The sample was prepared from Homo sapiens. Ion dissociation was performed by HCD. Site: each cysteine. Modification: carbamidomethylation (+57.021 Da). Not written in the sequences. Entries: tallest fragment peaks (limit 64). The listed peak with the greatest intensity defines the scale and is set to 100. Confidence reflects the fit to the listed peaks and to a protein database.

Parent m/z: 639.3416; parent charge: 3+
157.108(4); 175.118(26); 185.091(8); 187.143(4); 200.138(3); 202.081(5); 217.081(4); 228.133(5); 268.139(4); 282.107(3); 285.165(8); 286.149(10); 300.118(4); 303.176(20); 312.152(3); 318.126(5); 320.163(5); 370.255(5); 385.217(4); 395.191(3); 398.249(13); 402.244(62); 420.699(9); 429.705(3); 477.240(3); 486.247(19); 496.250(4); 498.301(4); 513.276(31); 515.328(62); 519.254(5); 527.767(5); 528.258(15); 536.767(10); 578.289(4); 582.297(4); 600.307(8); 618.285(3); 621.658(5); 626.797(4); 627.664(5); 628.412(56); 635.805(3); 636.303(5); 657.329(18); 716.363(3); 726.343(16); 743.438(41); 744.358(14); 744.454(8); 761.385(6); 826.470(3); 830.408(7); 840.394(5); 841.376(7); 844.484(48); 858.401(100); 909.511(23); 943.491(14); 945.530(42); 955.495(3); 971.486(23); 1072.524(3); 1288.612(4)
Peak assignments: y1 at 175.118; y2 at 303.176; y3 at 402.244; y4 at 515.328; y5 at 628.412; y6 at 743.438; y7 at 844.484; y8 at 945.530; b2 at 285.165; b3 at 398.249; b4 at 513.276; b5 at 600.307; b6 at 657.329; b7 at 744.358; b8 at 858.401; b8++ at 429.705; b9 at 971.486; b9++ at 486.247; b10 at 1072.524; b10++ at 536.767; b12 at 1288.612; y1-H2O at 157.108; y2-NH3 at 286.149; y3-NH3 at 385.217; y4-NH3 at 498.301; y7-H2O at 826.470; b2-NH3 at 268.139; b4-NH3 at 496.250; b5-H2O at 582.297; b6-H2O++ at 320.163; b7-H2O at 726.343; b8-H2O at 840.394; b8-NH3 at 841.376; b8-H2O++ at 420.699; b9-H2O++ at 477.240; b10-H2O++ at 527.767; b10-NH3++ at 528.258; b11-H2O++ at 578.289; b12-H2O++ at 635.805; a3 at 370.255; a7 at 716.363; a8 at 830.408; a9 at 943.491; internal NL-CO at 200.138; internal SN at 202.081; internal TD at 217.081; internal NL at 228.133; internal TTD-H2O at 300.118; internal TTD at 318.126
Ranking: {"RQIDSGSNLTTDLIVQR": 0.99}
PTMs: none
Molecular formula: C79H138N26O29
Calculated mass: 1915.0123 Da
Mass error: -4.9 ppm
Intensity explained: 90%
Bond coverage: 15 of 16
Protein: Ethanolamine-phosphate cytidylyltransferase (PCYT2, Q99447)
Location: 332-348
Species: Homo sapiens
Observed mass: 1915.003 Da
Residues whose order the peaks leave open: R1-Q2